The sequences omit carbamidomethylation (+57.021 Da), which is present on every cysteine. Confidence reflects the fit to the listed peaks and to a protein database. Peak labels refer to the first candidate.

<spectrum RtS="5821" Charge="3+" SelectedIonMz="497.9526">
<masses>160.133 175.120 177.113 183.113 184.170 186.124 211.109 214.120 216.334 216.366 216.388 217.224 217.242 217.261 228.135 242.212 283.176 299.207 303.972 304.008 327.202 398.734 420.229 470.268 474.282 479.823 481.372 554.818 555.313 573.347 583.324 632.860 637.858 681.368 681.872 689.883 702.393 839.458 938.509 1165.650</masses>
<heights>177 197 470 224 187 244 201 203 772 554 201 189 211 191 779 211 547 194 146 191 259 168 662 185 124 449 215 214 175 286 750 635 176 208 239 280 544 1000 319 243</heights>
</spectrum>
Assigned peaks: 175.120 (y1) | 474.282 (y3) | 573.347 (y4) | 702.393 (y5) | 839.458 (y6) | 420.229 (y6 2+) | 938.509 (y7) | 554.818 (y9 2+) | 1165.650 (y10) | 583.324 (y10 2+) | 632.860 (y11 2+) | 689.883 (y12 2+) | 228.135 (b2) | 327.202 (b3) | 681.368 (y12-NH3 2+) | 211.109 (b2-NH3) | 299.207 (a3) | 186.124 (NV-CO internal) | 214.120 (NV internal) | 681.872 (y12-NH3 2+ 13C)
Matches:
1) INVGGLVHEVLWR (99%)
Modified residues: none
Elemental formula: C69H110N20O17
Precursor mass error: +0.1 ppm
Intensity explained: 57%
Bonds covered: 10 of 12
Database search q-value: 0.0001
Protein match: Potassium voltage-gated channel subfamily B member 2 (kcnb2a, A0A8M2BAM8)
Species: Danio rerio
Neutral mass: 1490.836 Da

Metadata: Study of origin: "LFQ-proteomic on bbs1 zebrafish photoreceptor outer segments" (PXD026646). The sample was taken from Danio rerio. Recorded for this sample: material: photoreceptor outer segments (retina); genotype: bbs1 knockout; time: adult, 5 months; extract: sucrose gradient enriched outer segments. The proteins underwent trypsin digestion. Acquisition: HCD on Q Exactive HF.